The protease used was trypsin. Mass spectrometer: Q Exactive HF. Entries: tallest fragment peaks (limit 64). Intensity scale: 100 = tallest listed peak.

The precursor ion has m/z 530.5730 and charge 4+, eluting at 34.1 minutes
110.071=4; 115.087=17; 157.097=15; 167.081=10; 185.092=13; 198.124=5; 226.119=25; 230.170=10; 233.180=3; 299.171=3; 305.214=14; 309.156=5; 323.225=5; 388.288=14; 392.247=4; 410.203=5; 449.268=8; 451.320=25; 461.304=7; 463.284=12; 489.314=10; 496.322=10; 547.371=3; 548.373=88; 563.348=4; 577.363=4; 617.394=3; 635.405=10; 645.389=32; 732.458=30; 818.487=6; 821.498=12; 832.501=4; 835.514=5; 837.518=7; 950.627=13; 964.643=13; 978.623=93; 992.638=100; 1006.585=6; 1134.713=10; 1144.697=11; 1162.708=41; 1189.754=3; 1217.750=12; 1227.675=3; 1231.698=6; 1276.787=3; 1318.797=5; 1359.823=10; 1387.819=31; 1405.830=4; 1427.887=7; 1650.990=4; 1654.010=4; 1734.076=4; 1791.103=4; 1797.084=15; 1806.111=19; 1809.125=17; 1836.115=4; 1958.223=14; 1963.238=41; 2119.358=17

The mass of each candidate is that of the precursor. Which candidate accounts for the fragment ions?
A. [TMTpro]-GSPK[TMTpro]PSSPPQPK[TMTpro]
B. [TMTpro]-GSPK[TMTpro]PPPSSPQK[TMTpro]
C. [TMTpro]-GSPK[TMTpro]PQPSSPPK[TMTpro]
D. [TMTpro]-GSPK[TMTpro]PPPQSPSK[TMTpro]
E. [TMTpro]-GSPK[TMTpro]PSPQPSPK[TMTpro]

[TMTpro]-GSPK[TMTpro]PSPQPSPK[TMTpro] (E).

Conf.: 98%
Explained peaks:
- 305.214: whole tag
- 410.203: internal PSPQ
- 449.268: b2
- 451.320: y1
- 548.373: y2
- 617.394: y3-H2O
- 635.405: y3
- 732.458: y4
- 950.627: a4
- 978.623: b4
- 1134.713: a6
- 1144.697: b6-H2O
- 1162.708: b6
- 1359.823: a8
- 1387.819: b8